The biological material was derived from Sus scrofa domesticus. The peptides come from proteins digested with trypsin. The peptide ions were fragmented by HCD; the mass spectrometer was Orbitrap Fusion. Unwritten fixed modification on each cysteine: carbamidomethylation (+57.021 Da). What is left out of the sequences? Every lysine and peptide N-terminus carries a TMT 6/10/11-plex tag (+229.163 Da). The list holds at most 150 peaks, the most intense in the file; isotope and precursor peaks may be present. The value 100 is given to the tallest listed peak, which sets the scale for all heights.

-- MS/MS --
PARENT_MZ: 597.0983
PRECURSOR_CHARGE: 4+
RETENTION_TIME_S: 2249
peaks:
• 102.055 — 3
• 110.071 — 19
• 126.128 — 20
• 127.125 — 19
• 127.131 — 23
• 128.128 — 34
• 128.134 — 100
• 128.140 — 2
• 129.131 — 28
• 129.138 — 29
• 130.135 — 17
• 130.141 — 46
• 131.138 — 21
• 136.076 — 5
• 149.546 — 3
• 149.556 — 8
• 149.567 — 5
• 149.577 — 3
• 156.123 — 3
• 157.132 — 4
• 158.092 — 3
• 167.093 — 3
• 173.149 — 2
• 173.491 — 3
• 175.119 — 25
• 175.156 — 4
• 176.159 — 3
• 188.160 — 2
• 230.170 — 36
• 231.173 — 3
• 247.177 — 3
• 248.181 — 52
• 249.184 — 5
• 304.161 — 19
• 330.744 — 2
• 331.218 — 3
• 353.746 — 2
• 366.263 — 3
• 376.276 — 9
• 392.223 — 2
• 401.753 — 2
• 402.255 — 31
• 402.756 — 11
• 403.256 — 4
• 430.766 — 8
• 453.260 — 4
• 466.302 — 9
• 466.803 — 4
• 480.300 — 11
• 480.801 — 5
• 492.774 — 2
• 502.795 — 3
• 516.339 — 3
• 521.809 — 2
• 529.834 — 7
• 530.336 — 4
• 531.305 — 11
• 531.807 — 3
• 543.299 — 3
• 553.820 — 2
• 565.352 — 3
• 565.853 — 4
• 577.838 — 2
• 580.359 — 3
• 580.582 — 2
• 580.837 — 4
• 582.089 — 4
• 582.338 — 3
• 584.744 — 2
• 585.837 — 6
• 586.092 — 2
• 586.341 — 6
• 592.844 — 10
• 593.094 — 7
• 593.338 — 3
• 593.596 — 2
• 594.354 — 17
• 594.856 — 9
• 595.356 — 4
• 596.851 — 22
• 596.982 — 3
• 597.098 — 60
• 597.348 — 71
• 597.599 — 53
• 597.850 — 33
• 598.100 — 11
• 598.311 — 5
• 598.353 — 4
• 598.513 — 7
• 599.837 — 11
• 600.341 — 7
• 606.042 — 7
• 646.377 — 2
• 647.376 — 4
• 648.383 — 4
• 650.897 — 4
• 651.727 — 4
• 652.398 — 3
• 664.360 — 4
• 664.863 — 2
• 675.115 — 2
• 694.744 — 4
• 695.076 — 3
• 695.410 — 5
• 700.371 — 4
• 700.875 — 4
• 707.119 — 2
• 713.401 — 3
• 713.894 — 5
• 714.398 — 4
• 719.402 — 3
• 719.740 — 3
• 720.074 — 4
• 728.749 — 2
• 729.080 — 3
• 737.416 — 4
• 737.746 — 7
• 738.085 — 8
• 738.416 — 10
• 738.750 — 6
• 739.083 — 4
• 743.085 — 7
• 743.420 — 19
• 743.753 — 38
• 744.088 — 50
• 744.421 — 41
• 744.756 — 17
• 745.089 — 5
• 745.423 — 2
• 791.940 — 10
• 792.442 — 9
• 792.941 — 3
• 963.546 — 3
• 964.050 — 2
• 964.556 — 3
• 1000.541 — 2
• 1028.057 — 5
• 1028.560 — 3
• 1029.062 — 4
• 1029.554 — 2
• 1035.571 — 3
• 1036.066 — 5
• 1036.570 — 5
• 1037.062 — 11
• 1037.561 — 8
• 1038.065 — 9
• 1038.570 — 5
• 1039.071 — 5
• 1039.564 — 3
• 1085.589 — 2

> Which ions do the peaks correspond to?
175.119 is y1 +R, 304.161 is y2 +E, 492.774 is y6++, 1085.589 is y7 +T, 543.299 is y7++, 599.837 is y8++ +I, 664.360 is y9++ +E, 713.894 is y10++ +V, 791.940 is y12++ +GV, 331.218 is b1 +T, 402.255 is b3++ +KD, 430.766 is b4++ +G, 480.300 is b5++ +V, 529.834 is b6++ +V, 594.354 is b7++ +E, 650.897 is b8++ +I, 606.042 is b11+++ +TGK, 651.727 is b12+++ +H, 694.744 is b13+++ +E, 158.092 is y1-NH3, 585.837 is b7-NH3++, 592.844 is parent-NH3++++, 597.098 is parent++++, 102.055 is Imm-E, 110.071 is Imm-H, 230.170 is cleaved tag, 126.128 is tag reporter, 127.125 is tag reporter, 127.131 is tag reporter, 128.128 is tag reporter, 128.134 is tag reporter, 128.140 is tag reporter, 129.131 is tag reporter, 129.138 is tag reporter, 130.135 is tag reporter, 130.141 is tag reporter, 131.138 is tag reporter, 231.173 is cleaved tag 13C, 402.756 is b3++ 13C, 403.256 is b3++ 13C2, 480.801 is b5++ 13C, 530.336 is b6++ 13C, 586.341 is b7-NH3++ 13C, 593.094 is parent-NH3++++ 13C, 594.856 is b7++ 13C, 595.356 is b7++ 13C2, 597.348 is parent++++ 13C, 597.599 is parent++++ 13C2, 597.850 is parent++++ 13C3, 600.341 is y8++ 13C, 664.863 is y9++ 13C, 695.076 is b13+++ 13C, 695.410 is b13+++ 13C2, 714.398 is y10++ 13C, 792.442 is y12++ 13C, 792.941 is y12++ 13C2

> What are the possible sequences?
TKDGVVEITGKHEER
Confidence: almost certain

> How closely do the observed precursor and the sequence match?
m/z (calc) = 597.0981; error = +0.4 ppm.

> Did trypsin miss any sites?
No cut occurred after K2 and K11, so the count is 2.